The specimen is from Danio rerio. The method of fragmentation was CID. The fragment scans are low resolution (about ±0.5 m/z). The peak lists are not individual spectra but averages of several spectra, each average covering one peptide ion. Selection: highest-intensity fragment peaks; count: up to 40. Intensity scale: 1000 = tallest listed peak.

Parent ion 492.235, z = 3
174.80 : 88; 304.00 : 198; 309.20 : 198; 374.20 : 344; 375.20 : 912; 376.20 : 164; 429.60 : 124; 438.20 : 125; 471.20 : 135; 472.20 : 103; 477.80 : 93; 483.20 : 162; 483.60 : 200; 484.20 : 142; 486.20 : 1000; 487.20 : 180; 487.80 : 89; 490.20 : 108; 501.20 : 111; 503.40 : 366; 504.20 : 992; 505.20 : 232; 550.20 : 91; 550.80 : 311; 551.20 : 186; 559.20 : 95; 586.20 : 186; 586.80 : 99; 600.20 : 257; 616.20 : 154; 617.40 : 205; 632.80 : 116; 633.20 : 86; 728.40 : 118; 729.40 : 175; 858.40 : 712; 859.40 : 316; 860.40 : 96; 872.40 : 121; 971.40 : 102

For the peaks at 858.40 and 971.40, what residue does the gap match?
The match is leucine or isoleucine (L/I): gap 113.00, residue mass 113.08.

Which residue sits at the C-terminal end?
Arginine [R].

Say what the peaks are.
304.00,y2
375.20,y3
504.20,y4
617.40,y5
309.20,y5(2+)
438.20,y7(2+)
559.20,y9(2+)
471.20,b4
600.20,b5
729.40,b6
858.40,b7
971.40,b8
550.80,b9(2+)
586.20,b10(2+)
376.20,y3 isotope
505.20,y4 isotope
859.40,b7 isotope

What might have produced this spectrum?
* VEELEEELEAER, 0.99

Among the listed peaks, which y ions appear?
y2, y3, y4, y5, y7 and y9.